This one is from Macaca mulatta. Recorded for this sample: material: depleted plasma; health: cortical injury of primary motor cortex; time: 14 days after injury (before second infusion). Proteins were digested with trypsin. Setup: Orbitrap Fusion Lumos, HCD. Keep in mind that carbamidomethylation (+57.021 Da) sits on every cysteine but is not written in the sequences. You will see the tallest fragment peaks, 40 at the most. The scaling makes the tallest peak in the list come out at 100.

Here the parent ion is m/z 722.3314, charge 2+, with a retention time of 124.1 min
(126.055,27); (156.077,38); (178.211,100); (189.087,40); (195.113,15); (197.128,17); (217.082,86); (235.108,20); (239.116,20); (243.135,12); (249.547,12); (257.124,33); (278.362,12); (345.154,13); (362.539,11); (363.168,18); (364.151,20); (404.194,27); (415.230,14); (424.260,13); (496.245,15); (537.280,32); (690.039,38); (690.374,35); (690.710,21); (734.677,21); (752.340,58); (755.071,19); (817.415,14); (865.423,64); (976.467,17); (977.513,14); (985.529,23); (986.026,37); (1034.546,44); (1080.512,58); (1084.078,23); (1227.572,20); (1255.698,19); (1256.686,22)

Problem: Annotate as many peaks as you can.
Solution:
- 156.077: y(1)
- 257.124: y(2)
- 404.194: y(3)
- 752.340: y(6)
- 865.423: y(7)
- 1080.512: y(9)
- 1227.572: y(10)
- 217.082: b(2)
- 364.151: b(3)
- 239.116: y(2)-H2O
- 189.087: a(2)
- 235.108: internal-FS
- 345.154: internal-FSQ-H2O
- 363.168: internal-FSQ

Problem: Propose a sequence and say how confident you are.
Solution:
1. SEFSQLSNFFTH [near certain]